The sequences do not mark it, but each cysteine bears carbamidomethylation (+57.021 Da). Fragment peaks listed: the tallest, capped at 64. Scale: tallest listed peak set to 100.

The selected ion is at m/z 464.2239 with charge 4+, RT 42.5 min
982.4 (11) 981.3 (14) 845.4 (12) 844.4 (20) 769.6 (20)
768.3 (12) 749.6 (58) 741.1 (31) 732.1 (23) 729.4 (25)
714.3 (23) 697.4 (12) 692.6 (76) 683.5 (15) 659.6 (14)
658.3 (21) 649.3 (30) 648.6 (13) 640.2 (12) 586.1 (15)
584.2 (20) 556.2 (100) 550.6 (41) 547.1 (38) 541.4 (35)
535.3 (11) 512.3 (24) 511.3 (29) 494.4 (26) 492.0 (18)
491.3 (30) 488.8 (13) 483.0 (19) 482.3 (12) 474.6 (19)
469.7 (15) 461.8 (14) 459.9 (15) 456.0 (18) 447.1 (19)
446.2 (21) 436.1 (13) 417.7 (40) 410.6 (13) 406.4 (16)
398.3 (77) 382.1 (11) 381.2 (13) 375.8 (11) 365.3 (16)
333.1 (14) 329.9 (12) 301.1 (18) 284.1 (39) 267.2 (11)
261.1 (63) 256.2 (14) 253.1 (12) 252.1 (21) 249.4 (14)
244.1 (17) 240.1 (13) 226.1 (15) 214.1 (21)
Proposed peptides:
1) GLWNSWEHDAFIHNK (prob. 99%)
PTMs: none
Elemental formula: C86H116N24O23
Calculated mass: 1852.8645 Da
Precursor error: +1.1 ppm
Share of listed intensity explained: 38%
Cleavages seen: 10 of 14
Protein's organism: Bacillus subtilis
Observed mass: 1852.866 Da
Order not shown by the fragments: G1-W3, S5-W6, N14-K15
Fragment matches: y2-NH3+ = 244.1, y4++ = 256.2, y2+ = 261.1, y3-NH3+ = 381.2, y3+ = 398.3, precursor-H2O++++ = 459.9, y8++ = 491.3, y4+ = 511.3, y9++ = 556.2, y5+ = 658.3, y11++ = 692.6, y6+ = 729.4, y12++ = 749.6, y7+ = 844.4, y7+ iso1 = 845.4

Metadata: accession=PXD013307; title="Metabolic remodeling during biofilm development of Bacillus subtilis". The analysed material came from Bacillus subtilis subsp. subtilis NCIB 3610 = ATCC 6051 = DSM 10. Peptides were produced with trypsin as the protease. Fragmented by HCD. Fragment tolerance: 0.5 m/z.